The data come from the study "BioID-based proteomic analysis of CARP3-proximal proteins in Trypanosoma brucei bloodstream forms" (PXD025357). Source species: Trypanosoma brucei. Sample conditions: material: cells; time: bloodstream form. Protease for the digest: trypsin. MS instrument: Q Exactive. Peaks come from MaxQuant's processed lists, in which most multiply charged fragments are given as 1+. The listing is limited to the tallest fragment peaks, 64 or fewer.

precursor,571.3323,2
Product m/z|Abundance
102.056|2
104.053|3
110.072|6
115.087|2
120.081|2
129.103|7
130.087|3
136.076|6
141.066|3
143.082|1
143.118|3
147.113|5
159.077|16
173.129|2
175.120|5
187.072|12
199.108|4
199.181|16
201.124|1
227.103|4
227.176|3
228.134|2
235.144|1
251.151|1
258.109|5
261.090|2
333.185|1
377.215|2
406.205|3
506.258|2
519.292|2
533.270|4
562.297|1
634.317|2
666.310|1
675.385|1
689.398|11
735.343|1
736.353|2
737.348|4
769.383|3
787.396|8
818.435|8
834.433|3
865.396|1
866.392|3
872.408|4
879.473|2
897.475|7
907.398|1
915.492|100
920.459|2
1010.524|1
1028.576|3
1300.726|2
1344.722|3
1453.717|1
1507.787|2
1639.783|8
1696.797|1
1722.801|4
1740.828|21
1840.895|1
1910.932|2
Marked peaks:
* 102.056 = Imm-E
* 129.103 = y(1)-H2O
* 130.087 = y(1)-NH3
* 147.113 = y(1)
* 159.077 = int. GE-CO
* 173.129 = int. SL-CO
* 187.072 = int. GE
* 199.108 = int. PE-CO
* 199.181 = a(2)
* 201.124 = int. SL
* 227.103 = int. PE
* 227.176 = b(2)
* 689.398 = y(6)
* 818.435 = y(7)
* 897.475 = y(8)-H2O
* 915.492 = y(8)
* 1028.576 = y(9)
First choice: LLPESLRGEK (prob. 99%)
Theoretical neutral mass: 1140.6503 Da
Precursor mass error: -0.2 ppm
Matched intensity: 59%
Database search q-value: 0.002
From protein: Short-chain dehydrogenase, putative (Tb05.30H13.140, Q57VE2)
Protein positions: 284-293
Precursor neutral mass: 1140.650 Da
Stretches of unproven order: S5-E9